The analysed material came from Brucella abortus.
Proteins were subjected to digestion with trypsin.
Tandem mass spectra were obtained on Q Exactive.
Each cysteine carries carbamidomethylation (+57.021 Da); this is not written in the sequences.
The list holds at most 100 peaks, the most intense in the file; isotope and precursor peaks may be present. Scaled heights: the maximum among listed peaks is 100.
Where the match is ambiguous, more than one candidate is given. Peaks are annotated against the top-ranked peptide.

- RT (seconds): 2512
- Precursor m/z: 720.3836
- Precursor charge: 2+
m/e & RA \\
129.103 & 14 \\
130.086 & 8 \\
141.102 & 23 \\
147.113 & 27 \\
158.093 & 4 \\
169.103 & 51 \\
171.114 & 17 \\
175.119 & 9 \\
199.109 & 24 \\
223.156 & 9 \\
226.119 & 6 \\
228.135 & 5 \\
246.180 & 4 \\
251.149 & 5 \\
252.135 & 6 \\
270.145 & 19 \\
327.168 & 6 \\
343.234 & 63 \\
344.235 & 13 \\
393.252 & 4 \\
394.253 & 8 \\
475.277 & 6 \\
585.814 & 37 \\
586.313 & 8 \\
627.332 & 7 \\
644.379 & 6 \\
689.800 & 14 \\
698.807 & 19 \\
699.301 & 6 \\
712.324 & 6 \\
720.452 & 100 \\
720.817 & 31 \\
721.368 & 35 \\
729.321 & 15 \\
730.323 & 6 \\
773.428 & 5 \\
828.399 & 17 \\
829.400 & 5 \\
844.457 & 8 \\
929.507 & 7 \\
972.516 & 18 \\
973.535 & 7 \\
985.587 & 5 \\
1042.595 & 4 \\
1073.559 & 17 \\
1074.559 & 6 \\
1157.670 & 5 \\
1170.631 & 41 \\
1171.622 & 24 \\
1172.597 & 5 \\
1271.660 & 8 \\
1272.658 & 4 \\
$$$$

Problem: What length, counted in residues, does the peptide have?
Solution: Number of residues: 15.

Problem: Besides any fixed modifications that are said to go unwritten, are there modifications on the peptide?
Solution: No reportable modification.

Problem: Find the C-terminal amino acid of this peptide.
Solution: Lysine, i.e. K.

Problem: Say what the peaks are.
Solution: y3 343.234; y12 1170.631; y12(2+) 585.814; y1 147.113; internal-PT 199.109; a2 141.102; b3 270.145; y10 972.516; internal-AV 171.114; y11 1073.559; y1-H2O 129.103; y3 13C 344.235; y12(2+) 13C 586.313; y13 1271.660; y8 844.457; y1-NH3 130.086; y13-H2O(2+) 627.332; b3-H2O 252.135; y6 644.379; y11 13C 1074.559; internal-PTGA 327.168; y7 773.428; y13 13C 1272.658; y2 246.180

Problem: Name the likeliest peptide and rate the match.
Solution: APTPTGAAEMAVPVK, 99%

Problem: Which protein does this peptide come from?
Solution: Exodeoxyribonuclease 7 large subunit (xseA, Q578P4), residues 266 to 280.

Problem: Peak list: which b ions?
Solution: b3.

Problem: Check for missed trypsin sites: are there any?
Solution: It has none.

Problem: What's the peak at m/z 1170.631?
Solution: m/z 1170.631 represents y12, namely the last 12 residues (PTGAAEMAVPVK), charge 1+.